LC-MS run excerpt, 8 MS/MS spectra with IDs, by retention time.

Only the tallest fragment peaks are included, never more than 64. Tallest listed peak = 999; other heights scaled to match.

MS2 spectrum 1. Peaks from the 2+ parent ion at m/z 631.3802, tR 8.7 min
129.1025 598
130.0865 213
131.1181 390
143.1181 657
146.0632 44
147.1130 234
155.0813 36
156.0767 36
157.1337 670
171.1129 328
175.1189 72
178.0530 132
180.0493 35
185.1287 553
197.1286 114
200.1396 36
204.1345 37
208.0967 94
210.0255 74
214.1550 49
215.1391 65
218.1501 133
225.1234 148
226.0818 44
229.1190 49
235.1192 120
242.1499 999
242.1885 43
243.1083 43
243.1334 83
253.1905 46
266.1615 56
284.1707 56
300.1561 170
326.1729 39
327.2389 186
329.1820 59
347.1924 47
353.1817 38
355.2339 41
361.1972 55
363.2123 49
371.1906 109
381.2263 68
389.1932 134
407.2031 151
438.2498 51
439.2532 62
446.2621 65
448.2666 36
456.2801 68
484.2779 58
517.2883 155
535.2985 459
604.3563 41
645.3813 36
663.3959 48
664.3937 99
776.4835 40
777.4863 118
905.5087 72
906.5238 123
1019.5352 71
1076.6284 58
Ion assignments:
m/z 147.1130: y1
m/z 284.1707: y2
m/z 381.2263: y3
m/z 438.2498: y4
m/z 535.2985: y5
m/z 663.3959: y6
m/z 776.4835: y7
m/z 185.1287: b2
m/z 242.1499: b3
m/z 355.2339: b4
m/z 484.2779: b5
m/z 129.1025: y1-18
m/z 130.0865: y1-17
m/z 266.1615: y2-18
m/z 363.2123: y3-18
m/z 157.1337: a2
m/z 214.1550: a3
m/z 327.2389: a4
m/z 456.2801: a5
m/z 300.1561: internal GLE
m/z 371.1906: internal AGLE
m/z 389.1932: internal PGPH
m/z 664.3937: y6 isotope
m/z 777.4863: y7 isotope
Likeliest peptide: LAGLEIKPGPHK isolated at M+2
Estimated confidence: 99%
Calculated monoisotopic mass: 1258.7398 Da | Source protein: Cysteine synthase (cysK, A0AAP4JBB5)

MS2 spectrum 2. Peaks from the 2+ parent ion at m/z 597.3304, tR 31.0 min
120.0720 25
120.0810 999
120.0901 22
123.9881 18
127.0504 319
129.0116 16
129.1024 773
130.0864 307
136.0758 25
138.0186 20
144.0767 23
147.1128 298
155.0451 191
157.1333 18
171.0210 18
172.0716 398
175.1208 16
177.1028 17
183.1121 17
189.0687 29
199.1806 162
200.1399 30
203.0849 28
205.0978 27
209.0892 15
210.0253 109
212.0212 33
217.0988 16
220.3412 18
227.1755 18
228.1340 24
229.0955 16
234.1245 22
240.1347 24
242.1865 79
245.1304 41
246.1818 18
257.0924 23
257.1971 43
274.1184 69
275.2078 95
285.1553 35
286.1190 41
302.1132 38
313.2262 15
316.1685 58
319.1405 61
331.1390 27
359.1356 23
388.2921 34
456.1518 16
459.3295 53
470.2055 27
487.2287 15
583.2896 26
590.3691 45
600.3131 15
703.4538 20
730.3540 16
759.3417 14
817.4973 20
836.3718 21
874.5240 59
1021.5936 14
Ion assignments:
m/z 147.1128: y1
m/z 275.2078: y2
m/z 388.2921: y3
m/z 459.3295: y4
m/z 590.3691: y5
m/z 703.4538: y6
m/z 817.4973: y7
m/z 874.5240: y8
m/z 1021.5936: y9
m/z 172.0716: b2
m/z 319.1405: b3
m/z 129.1024: y1-18
m/z 130.0864: y1-17
m/z 257.1971: y2-18
m/z 155.0451: b2-17
m/z 302.1132: b3-17
m/z 359.1356: b4-17
m/z 144.0767: a2
m/z 177.1028: internal FG-28
m/z 200.1399: internal NL-28
m/z 203.0849: internal MA
m/z 205.0978: internal FG
m/z 228.1340: internal NL
m/z 242.1865: internal LK
m/z 245.1304: internal LM
m/z 285.1553: internal GNL
m/z 313.2262: internal ALK
m/z 316.1685: internal LMA
m/z 120.0810: imm(F)
Likeliest peptide: GNFGNLMALKK isolated at M+1
Estimated confidence: 99%
Calculated monoisotopic mass: 1191.6434 Da

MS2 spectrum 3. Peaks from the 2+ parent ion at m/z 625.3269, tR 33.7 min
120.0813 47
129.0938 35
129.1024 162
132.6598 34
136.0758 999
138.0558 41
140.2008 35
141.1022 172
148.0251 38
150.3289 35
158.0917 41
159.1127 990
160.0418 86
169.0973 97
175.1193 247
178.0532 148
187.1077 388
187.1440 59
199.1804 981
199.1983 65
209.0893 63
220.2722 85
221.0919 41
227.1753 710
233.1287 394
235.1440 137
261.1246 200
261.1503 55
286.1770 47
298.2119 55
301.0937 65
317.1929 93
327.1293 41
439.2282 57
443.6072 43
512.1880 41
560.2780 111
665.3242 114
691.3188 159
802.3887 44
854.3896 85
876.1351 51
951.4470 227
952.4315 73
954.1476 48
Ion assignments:
m/z 175.1193: y1
m/z 317.1929: y3
m/z 560.2780: y5
m/z 691.3188: y6
m/z 854.3896: y7
m/z 227.1753: b2
m/z 298.2119: b3
m/z 158.0917: y1-17
m/z 199.1804: a2
m/z 141.1022: internal AP-28
m/z 169.0973: internal AP
m/z 233.1287: internal PY-28
m/z 261.1246: internal PY
m/z 136.0758: imm(Y)
Likeliest peptide: ILAPYMNEAAR isolated at M+1
Estimated confidence: 99%
Calculated monoisotopic mass: 1247.6332 Da

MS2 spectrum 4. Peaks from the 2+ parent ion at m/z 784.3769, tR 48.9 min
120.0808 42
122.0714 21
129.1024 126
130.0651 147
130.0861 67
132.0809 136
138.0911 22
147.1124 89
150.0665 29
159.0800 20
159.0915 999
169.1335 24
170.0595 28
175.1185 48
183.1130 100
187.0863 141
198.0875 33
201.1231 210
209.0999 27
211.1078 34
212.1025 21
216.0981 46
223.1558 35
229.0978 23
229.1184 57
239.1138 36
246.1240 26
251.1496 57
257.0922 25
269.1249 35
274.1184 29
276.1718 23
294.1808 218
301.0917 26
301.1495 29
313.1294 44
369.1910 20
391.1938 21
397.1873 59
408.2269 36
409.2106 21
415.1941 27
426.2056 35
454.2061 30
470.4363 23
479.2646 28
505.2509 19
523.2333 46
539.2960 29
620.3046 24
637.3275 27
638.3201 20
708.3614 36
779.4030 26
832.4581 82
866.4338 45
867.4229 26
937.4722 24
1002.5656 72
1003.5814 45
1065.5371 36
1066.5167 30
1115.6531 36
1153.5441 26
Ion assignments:
m/z 147.1124: y1
m/z 294.1808: y2
m/z 408.2269: y3
m/z 479.2646: y4
m/z 637.3275: y6
m/z 708.3614: y7
m/z 779.4030: y8
m/z 866.4338: y9
m/z 937.4722: y10
m/z 1065.5371: y12
m/z 229.1184: b2
m/z 415.1941: b3
m/z 129.1024: y1-18
m/z 130.0861: y1-17
m/z 276.1718: y2-18
m/z 391.1938: y3-17
m/z 620.3046: y6-17
m/z 211.1078: b2-18
m/z 397.1873: b3-18
m/z 201.1231: a2
m/z 198.0875: internal SGA-18
m/z 216.0981: internal SGA
m/z 246.1240: internal WS-28
m/z 274.1184: internal WS
m/z 301.1495: internal AASA
m/z 120.0808: imm(F)
m/z 159.0915: imm(W)
Likeliest peptide: EVWSGAASAAGTANFK isolated at M+1
Estimated confidence: 90%
Calculated monoisotopic mass: 1565.7474 Da

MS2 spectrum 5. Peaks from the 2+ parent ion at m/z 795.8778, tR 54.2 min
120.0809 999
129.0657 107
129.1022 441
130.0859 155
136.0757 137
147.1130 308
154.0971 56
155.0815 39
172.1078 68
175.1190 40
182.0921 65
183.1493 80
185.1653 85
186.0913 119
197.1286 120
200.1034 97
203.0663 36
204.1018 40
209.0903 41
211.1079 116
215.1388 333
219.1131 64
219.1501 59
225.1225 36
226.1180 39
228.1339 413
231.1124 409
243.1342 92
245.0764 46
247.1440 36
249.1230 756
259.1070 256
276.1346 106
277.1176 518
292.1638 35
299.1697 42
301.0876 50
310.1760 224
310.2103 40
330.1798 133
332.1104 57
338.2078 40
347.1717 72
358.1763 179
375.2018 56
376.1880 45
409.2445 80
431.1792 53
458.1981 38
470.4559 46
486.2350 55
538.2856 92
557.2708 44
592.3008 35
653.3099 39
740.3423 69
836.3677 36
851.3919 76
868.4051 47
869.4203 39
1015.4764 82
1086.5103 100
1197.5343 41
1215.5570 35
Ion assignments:
m/z 147.1130: y1
m/z 310.1760: y2
m/z 409.2445: y3
m/z 538.2856: y4
m/z 653.3099: y5
m/z 740.3423: y6
m/z 868.4051: y7
m/z 1015.4764: y8
m/z 1086.5103: y9
m/z 277.1176: b2
m/z 376.1880: b3
m/z 129.1022: y1-18
m/z 130.0859: y1-17
m/z 292.1638: y2-18
m/z 1197.5343: y10-17
m/z 259.1070: b2-18
m/z 358.1763: b3-18
m/z 486.2350: b4-18
m/z 557.2708: b5-18
m/z 249.1230: a2
m/z 172.1078: internal QA-28
m/z 200.1034: internal QA
m/z 203.0663: internal SD
m/z 219.1131: internal AF
m/z 219.1501: internal FV-28
m/z 228.1339: internal VQ
m/z 245.0764: internal DE
m/z 247.1440: internal FV
m/z 276.1346: internal FQ
m/z 299.1697: internal VQA
m/z 332.1104: internal SDE
m/z 347.1717: internal QAF
m/z 375.2018: internal FVQ
m/z 431.1792: internal SDEV
m/z 120.0809: imm(F)
m/z 136.0757: imm(Y)
Likeliest peptide: EFVQAFQSDEVYK isolated at M+1
Estimated confidence: 99%
Calculated monoisotopic mass: 1588.7409 Da | Source protein: Lipoprotein (metQ, A0ABT7Q4K1)

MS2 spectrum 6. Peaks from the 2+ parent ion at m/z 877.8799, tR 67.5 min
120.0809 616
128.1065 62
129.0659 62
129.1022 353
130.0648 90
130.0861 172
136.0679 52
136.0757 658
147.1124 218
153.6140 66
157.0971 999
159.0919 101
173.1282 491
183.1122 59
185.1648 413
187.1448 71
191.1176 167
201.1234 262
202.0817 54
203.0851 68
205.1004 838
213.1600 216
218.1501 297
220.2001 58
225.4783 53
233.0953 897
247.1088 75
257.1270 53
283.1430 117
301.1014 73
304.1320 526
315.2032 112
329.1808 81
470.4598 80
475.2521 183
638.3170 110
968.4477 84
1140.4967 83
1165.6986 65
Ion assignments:
m/z 147.1124: y1
m/z 218.1501: y2
m/z 475.2521: y5
m/z 638.3170: y6
m/z 968.4477: y9
m/z 1140.4967: y11
m/z 233.0953: b2
m/z 304.1320: b3
m/z 129.1022: y1-18
m/z 130.0861: y1-17
m/z 201.1234: y2-17
m/z 329.1808: y3-18
m/z 205.1004: a2
m/z 129.0659: internal GA
m/z 203.0851: internal MA
m/z 120.0809: imm(F)
m/z 136.0757: imm(Y)
m/z 159.0919: imm(W)
Likeliest peptide: TMAFYGDGSWYGAEAK isolated at M+1
Estimated confidence: 99%
Calculated monoisotopic mass: 1752.7454 Da

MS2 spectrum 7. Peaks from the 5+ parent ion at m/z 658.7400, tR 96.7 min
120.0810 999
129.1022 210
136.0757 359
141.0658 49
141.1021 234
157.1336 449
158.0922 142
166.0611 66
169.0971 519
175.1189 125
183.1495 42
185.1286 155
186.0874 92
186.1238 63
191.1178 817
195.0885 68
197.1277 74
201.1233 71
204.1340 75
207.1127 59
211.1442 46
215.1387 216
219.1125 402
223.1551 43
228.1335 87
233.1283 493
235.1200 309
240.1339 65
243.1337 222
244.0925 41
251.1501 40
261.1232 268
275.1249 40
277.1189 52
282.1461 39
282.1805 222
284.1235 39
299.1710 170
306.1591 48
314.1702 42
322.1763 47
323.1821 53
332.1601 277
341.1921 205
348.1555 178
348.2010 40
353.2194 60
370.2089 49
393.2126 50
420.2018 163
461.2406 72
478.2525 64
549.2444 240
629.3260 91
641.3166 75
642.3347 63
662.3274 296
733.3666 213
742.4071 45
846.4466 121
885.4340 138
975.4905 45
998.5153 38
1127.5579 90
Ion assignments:
m/z 204.1340: y2
m/z 341.1921: y3
m/z 478.2525: y4
m/z 641.3166: y5
m/z 219.1125: b2
m/z 348.1555: b3
m/z 461.2406: b4
m/z 629.3260: b6
m/z 742.4071: b7
m/z 129.1022: y1-18
m/z 186.1238: y2-18
m/z 323.1821: y3-18
m/z 191.1178: a2
m/z 282.1805: internal LPA
m/z 299.1710: internal AIN
m/z 314.1702: internal ALE
m/z 332.1601: internal PYA
m/z 348.2010: internal PHI
m/z 370.2089: internal AINA
m/z 120.0810: imm(F)
m/z 136.0757: imm(Y)
Likeliest peptide: AFELPALPYAINALEPHISQETLEYHHGK isolated at M+1
Estimated confidence: 85%
Competing matches: other (15%)
Calculated monoisotopic mass: 3287.6615 Da

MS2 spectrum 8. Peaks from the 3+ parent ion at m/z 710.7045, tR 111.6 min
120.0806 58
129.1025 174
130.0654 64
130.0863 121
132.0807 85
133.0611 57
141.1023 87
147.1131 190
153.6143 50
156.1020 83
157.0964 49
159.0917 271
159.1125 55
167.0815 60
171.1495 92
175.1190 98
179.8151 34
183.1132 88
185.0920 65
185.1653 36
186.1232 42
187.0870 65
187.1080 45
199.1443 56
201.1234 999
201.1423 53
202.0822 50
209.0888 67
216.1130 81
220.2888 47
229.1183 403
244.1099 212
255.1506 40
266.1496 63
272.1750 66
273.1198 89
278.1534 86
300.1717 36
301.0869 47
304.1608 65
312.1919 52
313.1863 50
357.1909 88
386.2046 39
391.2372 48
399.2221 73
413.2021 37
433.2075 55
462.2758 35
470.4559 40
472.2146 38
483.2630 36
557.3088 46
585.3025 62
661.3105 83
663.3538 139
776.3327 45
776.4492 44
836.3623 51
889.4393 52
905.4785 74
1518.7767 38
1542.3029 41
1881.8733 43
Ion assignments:
m/z 147.1131: y1
m/z 278.1534: y2
m/z 391.2372: y3
m/z 462.2758: y4
m/z 663.3538: y6
m/z 905.4785: y8
m/z 229.1183: b2
m/z 399.2221: b4
m/z 585.3025: b5
m/z 129.1025: y1-18
m/z 130.0863: y1-17
m/z 201.1234: a2
m/z 557.3088: a5
m/z 157.0964: internal PS-28
m/z 159.1125: internal SV-28
m/z 167.0815: internal PS-18
m/z 185.0920: internal PS
m/z 187.1080: internal SV
m/z 202.0822: internal SN
m/z 216.1130: internal GW-28
m/z 244.1099: internal GW
m/z 272.1750: internal WI-28
m/z 273.1198: internal SNA
m/z 300.1717: internal WI
m/z 357.1909: internal IGW
m/z 386.2046: internal LSNA
m/z 413.2021: internal PSVE
m/z 159.0917: imm(W)
Likeliest peptide: DIIGWIDQPSVELSNALMK isolated at M+1
Estimated confidence: 99%
Calculated monoisotopic mass: 2128.0874 Da

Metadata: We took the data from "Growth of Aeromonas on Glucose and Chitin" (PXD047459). Species listed for the study: Aeromonas bestiarum and Aeromonas rivuli. The sample: strain: DSM 13956; material: culture supernatant (secretome); medium: M9 minimal medium with amorphous chitin 0.5 g/L. Protein cleavage by trypsin. Recorded with HCD fragmentation (instrument: Q Exactive HF).